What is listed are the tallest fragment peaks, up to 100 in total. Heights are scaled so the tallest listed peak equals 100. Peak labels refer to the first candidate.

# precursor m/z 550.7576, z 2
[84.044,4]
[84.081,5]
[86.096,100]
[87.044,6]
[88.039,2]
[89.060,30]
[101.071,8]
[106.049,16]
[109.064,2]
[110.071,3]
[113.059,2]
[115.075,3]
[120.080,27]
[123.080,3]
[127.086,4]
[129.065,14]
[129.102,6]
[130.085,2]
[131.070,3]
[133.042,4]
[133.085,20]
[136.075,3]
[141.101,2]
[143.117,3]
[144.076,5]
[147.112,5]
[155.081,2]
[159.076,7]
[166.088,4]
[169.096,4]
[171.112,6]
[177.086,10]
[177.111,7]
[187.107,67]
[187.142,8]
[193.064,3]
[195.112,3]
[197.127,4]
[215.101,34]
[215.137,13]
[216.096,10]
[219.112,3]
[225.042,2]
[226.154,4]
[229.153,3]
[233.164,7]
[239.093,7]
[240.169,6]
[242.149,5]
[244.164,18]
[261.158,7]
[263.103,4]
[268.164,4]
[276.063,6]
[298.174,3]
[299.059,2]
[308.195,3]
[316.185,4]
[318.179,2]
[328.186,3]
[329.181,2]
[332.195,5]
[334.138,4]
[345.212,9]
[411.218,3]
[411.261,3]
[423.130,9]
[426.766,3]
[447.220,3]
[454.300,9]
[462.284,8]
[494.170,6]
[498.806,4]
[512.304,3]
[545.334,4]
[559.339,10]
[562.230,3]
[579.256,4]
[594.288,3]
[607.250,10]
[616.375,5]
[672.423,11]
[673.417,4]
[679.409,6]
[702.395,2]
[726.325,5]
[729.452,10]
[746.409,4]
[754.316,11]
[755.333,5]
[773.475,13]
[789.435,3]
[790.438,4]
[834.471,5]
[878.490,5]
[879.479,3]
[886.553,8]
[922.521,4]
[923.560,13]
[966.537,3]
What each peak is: y1 +S at 106.049, y2 +A at 177.086, b2 +C(cam)D at 276.063, b3 +F at 423.130, b4 +A at 494.170, b5 +L at 607.250, b6 +F at 754.316, y1-H2O at 88.039, y2-H2O at 159.076, y3-H2O at 216.096, y4-H2O at 329.181, a1 at 133.042, a5 at 579.256, a6 at 726.325, int. LGA at 242.149, int. FLG at 318.179, int. FAL at 332.195, int. DFA at 334.138, int. DFAL at 447.220, immonium L/I at 86.096, immonium F at 120.080
Candidate: C(cam)DFALFLGAS (highly likely, 85%) or another sequence or form (less likely, 15%)
Mods: carbamidomethylation on C1; Chemical formula: C50H73N11O15S; Precursor mass error: -0.2 ppm; Matched intensity: 32%; Bond coverage: 7 of 9; From protein: Multifunctional protein CAD (CAD, P27708); Protein positions: 1529-1538; Taxon: Homo sapiens; Measured neutral mass: 1099.501 Da; Cleavage: one end was not made by the enzyme; Stretches of unproven order: C1-D2, L7-G8

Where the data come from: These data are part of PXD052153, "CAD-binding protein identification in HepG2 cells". Sample organism: Homo sapiens. Experimental condition: strain: HepG2; material: cell lysate; genotype: stable expression of FLAG-tagged CAD; treatment: pull-down with bait FLAG-CAD; extract: anti-FLAG M2 affinity purification, on-bead tryptic digest. Protease for the digest: trypsin. Which instrument and fragmentation? Q Exactive and HCD.